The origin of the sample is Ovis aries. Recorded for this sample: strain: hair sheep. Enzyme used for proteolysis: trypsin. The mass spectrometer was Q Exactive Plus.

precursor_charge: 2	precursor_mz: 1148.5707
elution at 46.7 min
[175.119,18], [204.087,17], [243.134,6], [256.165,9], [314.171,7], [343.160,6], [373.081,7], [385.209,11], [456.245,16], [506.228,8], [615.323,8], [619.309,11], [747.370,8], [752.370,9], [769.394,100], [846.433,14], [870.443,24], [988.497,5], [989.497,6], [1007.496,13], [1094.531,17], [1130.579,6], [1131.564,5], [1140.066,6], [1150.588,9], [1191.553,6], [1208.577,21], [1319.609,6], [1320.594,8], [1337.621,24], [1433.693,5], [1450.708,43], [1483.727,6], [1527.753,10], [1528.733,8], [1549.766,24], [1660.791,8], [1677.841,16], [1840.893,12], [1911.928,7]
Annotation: {"175.12": "y1", "243.13": "internal-IE", "256.17": "b3", "314.17": "internal-AIE", "385.21": "b4", "456.25": "b5", "615.32": "y6", "619.31": "b6", "747.37": "b7", "752.37": "y8-NH3", "769.39": "y8", "846.43": "b8", "870.44": "y9", "989.50": "y10-H2O", "1007.50": "y10", "1094.53": "y11", "1140.07": "parent-NH3++", "1191.55": "y12-NH3", "1208.58": "y12", "1319.61": "y13-H2O", "1320.59": "y13-NH3", "1337.62": "y13", "1433.69": "y14-NH3", "1450.71": "y14", "1527.75": "b14", "1549.77": "y15", "1660.79": "y16-NH3", "1677.84": "y16", "1840.89": "y17", "1911.93": "y18"}
Likeliest peptide: AAIEAYQVLENSHTPGPANTGR
Assignment confidence: near certain
Mods: none | Elemental formula: C98H154N30O34 | Calculated monoisotopic mass: 2295.1244 Da | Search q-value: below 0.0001 | Precursor neutral mass: 2295.127 Da